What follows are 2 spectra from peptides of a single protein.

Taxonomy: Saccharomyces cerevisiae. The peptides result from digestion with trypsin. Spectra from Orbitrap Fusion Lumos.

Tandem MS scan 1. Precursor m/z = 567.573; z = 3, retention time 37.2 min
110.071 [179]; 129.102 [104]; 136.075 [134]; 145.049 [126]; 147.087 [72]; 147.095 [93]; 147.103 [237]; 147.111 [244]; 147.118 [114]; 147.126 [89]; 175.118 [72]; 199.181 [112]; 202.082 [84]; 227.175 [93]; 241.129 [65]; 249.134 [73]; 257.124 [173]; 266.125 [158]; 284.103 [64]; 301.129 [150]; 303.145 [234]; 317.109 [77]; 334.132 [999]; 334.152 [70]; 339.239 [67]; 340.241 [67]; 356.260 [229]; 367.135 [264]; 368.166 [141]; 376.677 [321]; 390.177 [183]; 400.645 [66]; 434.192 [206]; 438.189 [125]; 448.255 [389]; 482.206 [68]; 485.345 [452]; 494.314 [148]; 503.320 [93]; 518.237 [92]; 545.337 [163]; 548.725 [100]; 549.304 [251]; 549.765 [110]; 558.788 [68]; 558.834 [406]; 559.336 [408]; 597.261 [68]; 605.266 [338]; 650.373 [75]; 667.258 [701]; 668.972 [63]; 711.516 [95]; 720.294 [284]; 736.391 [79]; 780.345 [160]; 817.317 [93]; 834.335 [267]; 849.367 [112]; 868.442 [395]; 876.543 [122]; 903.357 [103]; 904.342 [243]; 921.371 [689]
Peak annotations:
- y2 +HF, 303.145
- y3 +S, 390.177
- y4 +Q, 518.237
- y5 +S, 605.266
- y6 +D, 720.294
- y7 +N, 834.335
- y8 +S, 921.371
- b2 +YH, 301.129
- b3 +H, 438.189
- b5 +ND, 667.258
- b5 2+, 334.132
- b6 +I, 780.345
- b7 2+ +S, 434.192
- b9 2+ +ND, 548.725
- y7-NH3, 817.317
- y8-H2O, 903.357
- y8-NH3, 904.342
- b7-H2O, 849.367
- b8-H2O 2+, 482.206
- internal SN, 202.082
- internal SND, 317.109
- internal HND, 367.135
- Imm-H, 110.071
- Imm-Y, 136.075
Possible identities:
- YHHNDISNDSQSHF, 99%

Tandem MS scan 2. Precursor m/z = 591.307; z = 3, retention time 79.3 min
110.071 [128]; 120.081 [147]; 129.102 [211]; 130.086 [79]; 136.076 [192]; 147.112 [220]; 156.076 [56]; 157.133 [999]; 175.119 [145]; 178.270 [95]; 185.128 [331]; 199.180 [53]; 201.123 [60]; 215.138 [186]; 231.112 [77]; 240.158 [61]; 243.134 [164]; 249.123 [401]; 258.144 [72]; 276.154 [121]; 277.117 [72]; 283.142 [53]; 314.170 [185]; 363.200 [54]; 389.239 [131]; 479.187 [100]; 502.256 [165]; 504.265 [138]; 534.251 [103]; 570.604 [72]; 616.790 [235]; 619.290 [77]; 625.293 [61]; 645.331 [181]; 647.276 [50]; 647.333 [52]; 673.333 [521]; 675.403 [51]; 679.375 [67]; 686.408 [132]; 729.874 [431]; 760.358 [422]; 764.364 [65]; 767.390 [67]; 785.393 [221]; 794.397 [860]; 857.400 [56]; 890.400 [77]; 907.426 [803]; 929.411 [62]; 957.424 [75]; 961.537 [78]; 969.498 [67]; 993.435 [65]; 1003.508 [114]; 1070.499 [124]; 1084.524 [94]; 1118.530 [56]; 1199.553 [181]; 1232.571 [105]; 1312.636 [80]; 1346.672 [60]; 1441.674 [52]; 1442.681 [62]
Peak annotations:
- y1 +K, 147.112
- y2 +E, 276.154
- y3 +I, 389.239
- y4 +D, 504.265
- y5 +D, 619.290
- y8 +IRD, 1003.508
- y8 2+, 502.256
- y9 +D, 1118.530
- y10 +N, 1232.571
- y10 2+, 616.790
- y11 2+ +I, 673.333
- y12 2+ +I, 729.874
- y13 2+ +E, 794.397
- b2 +AI, 185.128
- b3 +E, 314.170
- y1-H2O, 129.102
- y1-NH3, 130.086
- y2-H2O, 258.144
- y13-H2O 2+, 785.393
- a2, 157.133
- internal IE-CO, 215.138
- internal IE, 243.134
Possible identities:
- AIEIINDIRDDDIEK, 99%

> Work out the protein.
Condensin complex subunit 3 (YCG1, Q06680).

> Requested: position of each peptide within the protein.
YHHNDISNDSQSHF (400-413), AIEIINDIRDDDIEK (482-496).

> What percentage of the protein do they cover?
Covered residues: 29/1035 (3%).